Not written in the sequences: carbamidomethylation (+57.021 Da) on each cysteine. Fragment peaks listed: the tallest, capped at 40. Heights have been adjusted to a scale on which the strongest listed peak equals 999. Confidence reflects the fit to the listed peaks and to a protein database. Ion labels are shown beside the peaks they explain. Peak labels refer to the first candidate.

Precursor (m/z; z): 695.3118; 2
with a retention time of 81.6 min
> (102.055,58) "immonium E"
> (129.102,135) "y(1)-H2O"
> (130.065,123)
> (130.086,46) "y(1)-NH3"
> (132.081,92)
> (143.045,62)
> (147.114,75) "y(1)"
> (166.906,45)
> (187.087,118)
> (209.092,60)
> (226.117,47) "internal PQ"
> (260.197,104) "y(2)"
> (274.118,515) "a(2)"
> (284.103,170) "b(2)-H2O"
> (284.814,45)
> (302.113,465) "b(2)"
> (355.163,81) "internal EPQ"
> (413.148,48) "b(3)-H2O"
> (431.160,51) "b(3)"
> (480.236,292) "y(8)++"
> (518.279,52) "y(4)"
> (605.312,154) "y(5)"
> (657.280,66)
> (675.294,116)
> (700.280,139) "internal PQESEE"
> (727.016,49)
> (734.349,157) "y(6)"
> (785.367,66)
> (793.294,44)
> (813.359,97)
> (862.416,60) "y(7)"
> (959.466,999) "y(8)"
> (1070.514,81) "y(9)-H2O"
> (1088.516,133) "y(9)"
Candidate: DWEPQESEELK
Estimated probability: 99%
Formula: C60H88N14O24
Error: -0.4 ppm
Explained intensity: 80%
Bond coverage: 8 of 10
From protein: Mitochondrial import inner membrane translocase subunit TIM50 (TIM50, Q02776)
Species: Saccharomyces cerevisiae

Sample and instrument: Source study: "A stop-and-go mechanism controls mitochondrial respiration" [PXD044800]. Species: Saccharomyces cerevisiae. The study asks how assembly of respiratory complex IV and ATP synthase (complex V) is coordinated in yeast mitochondria, identifying the protein Mra1 as a brake on complex IV assembly. Mitochondria from wild-type and knockout yeast were analysed by complexome profiling (blue-native gel slices) and by differential label-free proteomics of triplicate mitochondrial preparations. Sample conditions: material: mitochondria. The sample was digested using trypsin. Mass spectrometer: Orbitrap Exploris 480.